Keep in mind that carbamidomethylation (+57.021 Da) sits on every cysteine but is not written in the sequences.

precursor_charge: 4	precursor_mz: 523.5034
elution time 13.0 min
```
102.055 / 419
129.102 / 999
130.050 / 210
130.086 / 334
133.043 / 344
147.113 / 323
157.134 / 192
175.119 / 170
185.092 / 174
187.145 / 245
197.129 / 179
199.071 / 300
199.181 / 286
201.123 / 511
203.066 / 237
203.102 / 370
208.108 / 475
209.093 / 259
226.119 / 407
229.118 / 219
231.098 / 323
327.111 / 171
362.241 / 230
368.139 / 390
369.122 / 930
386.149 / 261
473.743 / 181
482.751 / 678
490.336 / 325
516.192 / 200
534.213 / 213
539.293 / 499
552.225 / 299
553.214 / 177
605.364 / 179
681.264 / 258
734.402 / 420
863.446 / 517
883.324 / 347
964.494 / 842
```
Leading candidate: QPCPSESDIITEEDKSKK, 99%
PTMs: only the fixed ones
Calculated monoisotopic mass: 2089.9838 Da
Bond coverage: 10 of 17
Protein: PC4 and SFRS1-interacting protein (PSIP1, O75475)
Residues: 202-219
Marked peaks: 102.06 -> immonium E, 129.10 -> y1-H2O, 130.09 -> y1-NH3, 133.04 -> immonium C(cam), 147.11 -> y1, 185.09 -> internal PS, 201.12 -> internal DI-CO, 203.07 -> internal SD, 203.10 -> internal TE-CO, 208.11 -> b2-H2O, 209.09 -> b2-NH3, 226.12 -> b2, 229.12 -> internal DI, 231.10 -> internal TE, 362.24 -> y3, 368.14 -> b3-H2O, 369.12 -> b3-NH3, 386.15 -> b3, 473.74 -> y8-H2O 2+, 482.75 -> y8 2+, 490.34 -> y4, 516.19 -> internal PSESD, 539.29 -> y9 2+, 552.23 -> b5-H2O, 605.36 -> y5, 681.26 -> b6-H2O, 734.40 -> y6, 863.45 -> y7, 883.32 -> b8-H2O, 964.49 -> y8

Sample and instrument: Organism of origin: Homo sapiens. The sample: material: fibroblast cells; treatment: interleukin 1-beta; extract: nuclear protein fraction; method: data-dependent LC-MS/MS, Q Exactive, label-free. Protein digestion was performed with trypsin. Fragmentation mode: HCD.